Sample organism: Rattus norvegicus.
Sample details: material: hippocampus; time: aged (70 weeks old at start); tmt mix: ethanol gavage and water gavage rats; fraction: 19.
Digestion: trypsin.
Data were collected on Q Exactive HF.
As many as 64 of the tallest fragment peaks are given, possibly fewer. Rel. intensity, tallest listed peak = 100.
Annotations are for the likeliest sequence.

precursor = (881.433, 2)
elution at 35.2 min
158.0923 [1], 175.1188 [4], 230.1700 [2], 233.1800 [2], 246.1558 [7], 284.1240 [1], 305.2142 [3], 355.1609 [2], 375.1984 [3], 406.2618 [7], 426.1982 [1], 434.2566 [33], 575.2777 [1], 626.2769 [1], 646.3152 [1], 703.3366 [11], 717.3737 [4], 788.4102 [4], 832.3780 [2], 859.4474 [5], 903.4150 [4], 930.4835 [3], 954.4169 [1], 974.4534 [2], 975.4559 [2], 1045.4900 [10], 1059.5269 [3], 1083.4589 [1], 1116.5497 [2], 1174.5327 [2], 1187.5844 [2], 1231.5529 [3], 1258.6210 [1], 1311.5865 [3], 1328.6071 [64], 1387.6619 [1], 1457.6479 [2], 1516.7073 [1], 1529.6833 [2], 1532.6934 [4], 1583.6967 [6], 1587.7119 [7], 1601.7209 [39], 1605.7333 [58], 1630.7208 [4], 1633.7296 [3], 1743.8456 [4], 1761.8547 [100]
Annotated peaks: {"y1": 175.1188, "y2": 246.1558, "y3": 375.1984, "y5": 575.2777, "y6": 646.3152, "y7": 703.3366, "y8": 832.3780, "y9": 903.4150, "y10": 974.4534, "y11": 1045.4900, "y12": 1174.5327, "y13": 1231.5529, "y14": 1328.6071, "b1": 434.2566, "b4": 717.3737, "b5": 788.4102, "b6": 859.4474, "b7": 930.4835, "b8": 1059.5269, "b9": 1116.5497, "b10": 1187.5844, "b11": 1258.6210, "b12": 1387.6619, "b13": 1516.7073, "y1-NH3": 158.0923, "y14-NH3": 1311.5865, "a1": 406.2618, "prec": 1761.8547, "int(PGE)": 284.1240, "int(PGEA)": 355.1609, "int(PGEAA)": 426.1982, "intact tag": 305.2142, "y10 isotope": 975.4559}
Candidate sequences:
  [+304.2071]-EPGEAAAEGAAEEAR (very high)
Intensity explained: 69% | Backbone bonds with an ion: 14 of 14 | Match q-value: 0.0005 | Protein's organism: Rattus norvegicus | Neutral mass: 1760.851 Da